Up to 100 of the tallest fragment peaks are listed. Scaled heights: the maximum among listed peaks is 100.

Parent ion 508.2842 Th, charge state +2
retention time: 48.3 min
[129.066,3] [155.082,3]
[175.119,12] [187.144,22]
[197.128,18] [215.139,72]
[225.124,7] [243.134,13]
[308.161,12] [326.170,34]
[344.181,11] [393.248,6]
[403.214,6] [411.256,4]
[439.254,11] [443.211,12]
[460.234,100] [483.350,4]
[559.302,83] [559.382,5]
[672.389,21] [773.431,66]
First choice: ELTLVGPMR
Match confidence: low
Competing matches: EITLVGPMR (low)
These differ only by I and L, which have the same mass.
Measured neutral mass: 1014.554 Da
Interpreted peaks for the first candidate: 155.082 int(GP) | 175.119 y1 | 215.139 a2 | 225.124 b2-H2O | 243.134 b2 | 326.170 b3-H2O | 344.181 b3 | 403.214 y3 | 439.254 b4-H2O | 443.211 y4-NH3 | 460.234 y4 | 559.302 y5 | 672.389 y6 | 773.431 y7

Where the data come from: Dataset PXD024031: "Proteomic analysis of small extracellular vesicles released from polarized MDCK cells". The sample originates from Canis lupus familiaris. Recorded for this sample: strain: MDCK; material: small extracellular vesicles (100,000 g pellet) from conditioned medium; medium: culture medium without fetal bovine serum. Cleavage enzyme: trypsin. Measured on Q Exactive.